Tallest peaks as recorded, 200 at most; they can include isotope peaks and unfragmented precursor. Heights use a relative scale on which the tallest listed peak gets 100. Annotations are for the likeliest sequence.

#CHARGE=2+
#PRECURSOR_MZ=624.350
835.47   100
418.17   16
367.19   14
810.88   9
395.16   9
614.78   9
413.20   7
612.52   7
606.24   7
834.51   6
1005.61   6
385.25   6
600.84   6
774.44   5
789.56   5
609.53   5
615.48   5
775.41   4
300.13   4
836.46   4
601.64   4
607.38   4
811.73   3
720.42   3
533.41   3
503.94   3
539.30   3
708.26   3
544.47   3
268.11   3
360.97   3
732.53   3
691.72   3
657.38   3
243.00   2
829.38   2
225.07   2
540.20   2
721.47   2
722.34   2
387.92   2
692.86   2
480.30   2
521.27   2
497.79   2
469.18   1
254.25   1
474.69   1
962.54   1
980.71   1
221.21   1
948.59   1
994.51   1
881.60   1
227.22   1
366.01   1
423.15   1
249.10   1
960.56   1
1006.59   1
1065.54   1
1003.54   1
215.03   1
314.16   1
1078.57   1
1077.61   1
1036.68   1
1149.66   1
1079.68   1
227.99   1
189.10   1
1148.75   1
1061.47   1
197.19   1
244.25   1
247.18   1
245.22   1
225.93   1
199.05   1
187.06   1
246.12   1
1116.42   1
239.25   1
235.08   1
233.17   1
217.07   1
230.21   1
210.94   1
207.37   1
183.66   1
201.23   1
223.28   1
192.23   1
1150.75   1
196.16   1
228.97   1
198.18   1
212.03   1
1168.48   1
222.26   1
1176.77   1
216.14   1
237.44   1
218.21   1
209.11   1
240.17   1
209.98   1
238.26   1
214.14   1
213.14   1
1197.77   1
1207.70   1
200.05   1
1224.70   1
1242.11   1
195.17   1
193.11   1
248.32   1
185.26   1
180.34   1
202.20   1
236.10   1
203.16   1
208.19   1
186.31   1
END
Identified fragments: y2 = 268.11 | y3 = 367.19 | y7 = 835.47 | y7(2+) = 418.17 | y9 = 1005.61 | b2 = 243.00 | b3 = 300.13 | b4 = 413.20 | y6-H2O = 720.42 | b2-H2O = 225.07 | b4-H2O = 395.16 | a4 = 385.25 | parent-H2O(2+) = 615.48 | y7 M+1 = 836.46 | y9 M+1 = 1006.59
Possible peptides: {"ELGLPEELVSR[Label:13C(6)]": "99%"}
Modifications: a heavy SILAC label on R11 | Calculated mass: 1246.6864 Da | Intensity explained: 55% | Backbone bonds with an ion: 5 of 10 | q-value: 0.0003 | Precursor neutral mass: 1246.685 Da | Order not fixed by the main ion series: E1-L2, P5-L8, S10-R11

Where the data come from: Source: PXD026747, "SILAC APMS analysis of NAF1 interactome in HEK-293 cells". Origin (species): Homo sapiens. Experimental condition: strain: Flp-In T-REx 293; material: cells; time: 3 h induction. Cleavage enzyme: trypsin. Note that the instrument was LTQ Orbitrap Elite. Fragment tolerance: 0.5 m/z.